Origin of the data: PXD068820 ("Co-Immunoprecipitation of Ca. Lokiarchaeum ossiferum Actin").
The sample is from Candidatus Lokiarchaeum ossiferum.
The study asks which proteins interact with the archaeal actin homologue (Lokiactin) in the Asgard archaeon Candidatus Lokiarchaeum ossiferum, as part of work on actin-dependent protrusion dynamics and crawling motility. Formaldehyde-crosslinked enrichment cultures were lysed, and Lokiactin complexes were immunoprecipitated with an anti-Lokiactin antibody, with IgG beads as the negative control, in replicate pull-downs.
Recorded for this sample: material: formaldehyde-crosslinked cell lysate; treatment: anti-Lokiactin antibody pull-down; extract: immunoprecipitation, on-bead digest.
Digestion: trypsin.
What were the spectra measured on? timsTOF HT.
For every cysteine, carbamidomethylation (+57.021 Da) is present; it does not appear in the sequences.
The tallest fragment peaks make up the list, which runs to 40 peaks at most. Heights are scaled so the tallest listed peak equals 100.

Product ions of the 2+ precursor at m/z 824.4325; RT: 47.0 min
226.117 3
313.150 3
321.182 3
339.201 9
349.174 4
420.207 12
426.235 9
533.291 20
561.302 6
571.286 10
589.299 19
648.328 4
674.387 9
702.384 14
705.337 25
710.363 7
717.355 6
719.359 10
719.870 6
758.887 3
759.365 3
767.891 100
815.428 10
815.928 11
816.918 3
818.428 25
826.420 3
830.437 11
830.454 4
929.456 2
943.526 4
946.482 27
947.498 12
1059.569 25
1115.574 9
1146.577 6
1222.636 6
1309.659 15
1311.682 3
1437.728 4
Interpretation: IPQSYIQLGDIASDK
P(correct): 99%
Error: -0.7 ppm
Matched intensity: 91%
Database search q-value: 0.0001
Neutral mass: 1646.850 Da
Stretches of unproven order: S13-K15
Marked peaks:
* 226.117 = int. PQ
* 313.150 = int. PQS
* 339.201 = b3
* 349.174 = y3
* 420.207 = y4
* 426.235 = b4
* 533.291 = y5
* 561.302 = a5
* 571.286 = b5-18
* 589.299 = b5
* 648.328 = y6
* 674.387 = a6
* 702.384 = b6
* 705.337 = y7
* 710.363 = y13-18^2
* 717.355 = int. PQSYIQ
* 719.359 = y13^2
* 758.887 = y14-18^2
* 759.365 = y14-17^2
* 767.891 = y14^2
* 815.428 = parent-18^2
* 815.928 = parent-17^2
* 818.428 = y8
* 830.437 = b7
* 929.456 = y9-17
* 943.526 = b8
* 946.482 = y9
* 1059.569 = y10
* 1115.574 = b10
* 1222.636 = y11
* 1309.659 = y12
* 1437.728 = y13